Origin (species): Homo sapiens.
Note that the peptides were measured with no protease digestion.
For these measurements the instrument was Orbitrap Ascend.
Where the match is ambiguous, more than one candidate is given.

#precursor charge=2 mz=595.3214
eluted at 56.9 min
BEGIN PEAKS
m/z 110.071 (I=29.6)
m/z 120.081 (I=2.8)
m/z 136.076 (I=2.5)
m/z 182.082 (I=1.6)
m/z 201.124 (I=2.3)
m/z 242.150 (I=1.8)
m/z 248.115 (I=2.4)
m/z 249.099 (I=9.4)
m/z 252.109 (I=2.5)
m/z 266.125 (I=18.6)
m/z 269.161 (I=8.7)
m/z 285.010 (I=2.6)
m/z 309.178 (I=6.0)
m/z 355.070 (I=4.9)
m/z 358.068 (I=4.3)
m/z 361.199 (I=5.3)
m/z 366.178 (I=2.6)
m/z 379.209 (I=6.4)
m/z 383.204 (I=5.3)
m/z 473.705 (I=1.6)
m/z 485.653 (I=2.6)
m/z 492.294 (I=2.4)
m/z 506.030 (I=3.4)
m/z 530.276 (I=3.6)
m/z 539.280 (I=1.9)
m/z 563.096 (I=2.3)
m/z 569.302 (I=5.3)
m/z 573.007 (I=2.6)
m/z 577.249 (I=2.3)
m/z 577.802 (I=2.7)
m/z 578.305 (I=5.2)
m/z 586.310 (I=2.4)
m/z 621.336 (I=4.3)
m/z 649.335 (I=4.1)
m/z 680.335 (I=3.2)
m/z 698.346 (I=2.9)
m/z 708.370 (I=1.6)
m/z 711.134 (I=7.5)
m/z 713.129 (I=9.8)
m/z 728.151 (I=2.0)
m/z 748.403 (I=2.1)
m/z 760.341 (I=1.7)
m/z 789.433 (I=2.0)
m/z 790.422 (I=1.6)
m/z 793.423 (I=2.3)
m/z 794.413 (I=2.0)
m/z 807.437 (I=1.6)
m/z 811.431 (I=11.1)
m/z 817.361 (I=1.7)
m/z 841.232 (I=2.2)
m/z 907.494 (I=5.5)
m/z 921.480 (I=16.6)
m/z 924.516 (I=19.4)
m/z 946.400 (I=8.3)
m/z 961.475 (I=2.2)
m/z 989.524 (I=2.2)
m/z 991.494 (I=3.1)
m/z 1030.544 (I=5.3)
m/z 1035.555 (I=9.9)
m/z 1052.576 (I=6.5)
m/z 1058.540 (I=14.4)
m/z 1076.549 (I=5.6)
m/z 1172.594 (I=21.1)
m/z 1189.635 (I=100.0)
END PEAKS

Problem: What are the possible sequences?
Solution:
  HQILESVNHI [0.99]

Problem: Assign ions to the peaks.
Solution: 269.16 y2, 383.20 y3, 569.30 y5, 698.35 y6, 811.43 y7, 924.52 y8, 1052.58 y9, 266.13 b2, 379.21 b3, 492.29 b4, 621.34 b5, 708.37 b6, 807.44 b7, 921.48 b8, 1058.54 b9, 366.18 y3-17, 680.34 y6-18, 793.42 y7-18, 794.41 y7-17, 907.49 y8-17, 1035.56 y9-17, 248.12 b2-18, 249.10 b2-17, 361.20 b3-18, 789.43 b7-18, 1030.54 a9, 586.31 p-18^2, 1189.64 p, 242.15 internal QI, 252.11 internal NH, 110.07 H immonium

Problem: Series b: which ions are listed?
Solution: b2, b3, b4, b5, b6, b7, b8 and b9.

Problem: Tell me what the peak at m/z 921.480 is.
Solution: m/z 921.480 = b8; the first 8 residues (HQILESVN), charge 1+.